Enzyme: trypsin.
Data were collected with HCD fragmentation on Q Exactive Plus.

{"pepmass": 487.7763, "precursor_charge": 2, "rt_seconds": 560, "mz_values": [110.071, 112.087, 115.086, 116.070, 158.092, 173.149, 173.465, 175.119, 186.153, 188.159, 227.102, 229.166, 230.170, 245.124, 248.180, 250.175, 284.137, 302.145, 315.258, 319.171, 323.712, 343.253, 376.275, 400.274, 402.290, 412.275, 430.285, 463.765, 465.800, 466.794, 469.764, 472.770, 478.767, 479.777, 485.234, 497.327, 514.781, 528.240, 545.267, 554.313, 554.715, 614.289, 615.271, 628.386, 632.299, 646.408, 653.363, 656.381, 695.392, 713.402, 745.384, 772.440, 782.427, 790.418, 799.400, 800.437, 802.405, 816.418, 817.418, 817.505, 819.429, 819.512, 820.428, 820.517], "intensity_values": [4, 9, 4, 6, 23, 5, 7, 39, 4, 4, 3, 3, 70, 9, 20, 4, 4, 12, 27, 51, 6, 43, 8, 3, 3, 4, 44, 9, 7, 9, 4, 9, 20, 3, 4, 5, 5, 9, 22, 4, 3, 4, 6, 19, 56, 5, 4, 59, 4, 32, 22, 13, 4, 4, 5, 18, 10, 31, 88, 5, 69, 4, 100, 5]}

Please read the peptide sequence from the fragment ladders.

Neutral precursor mass: 973.538 Da, from m/z 487.7763 at charge 2+.

y ions, from the C-terminus, starting at water plus a proton (19.018):
y1 175.119: +156.101 = R
y3 319.171: +144.052 = a gap, perhaps G + S
y5 545.267: +226.096 = a gap, perhaps E + P
y6 632.299: +87.032 = S
Between the last y ion and the whole peptide (MH+): 342.25 = L/I with the terminal +229.16

b series, read from the N-terminus, starting from a proton (1.007):
b1 343.253: +342.246 = L/I with the terminal +229.16
b2 430.285: +87.032 = S
b4 656.381: +226.096 = a gap, perhaps E + P
b5 713.402: +57.021 = G
b6 800.437: +87.035 = S
Remainder from the last b ion to MH+ minus water: 156.10 = R

Result: [TMT6plex]-LS[226.096]GSR, incomplete where a mass is shown. Leu and Ile weigh the same, so both are written L.

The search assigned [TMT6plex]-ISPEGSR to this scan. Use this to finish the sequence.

226.096 = PE (calculated 226.095)
Its calculated mass is 973.540 Da, and the precursor gives 973.538.

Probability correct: 99%
Peak labels:
175.119 → y(1) +R
319.171 → y(3) +GS
545.267 → y(5) +PE
632.299 → y(6) +S
343.253 → b(1) +[TMT6plex]-I
430.285 → b(2) +S
656.381 → b(4) +PE
713.402 → b(5) +G
800.437 → b(6) +S
158.092 → y(1)-17
245.124 → y(2)-17
302.145 → y(3)-17
528.240 → y(5)-17
614.289 → y(6)-18
615.271 → y(6)-17
412.275 → b(2)-18
695.392 → b(5)-18
782.427 → b(6)-18
315.258 → a(1)
402.290 → a(2)
628.386 → a(4)
772.440 → a(6)
478.767 → parent-18(2+)
227.102 → int PE
112.087 → imm(R-17)
230.170 → tag ion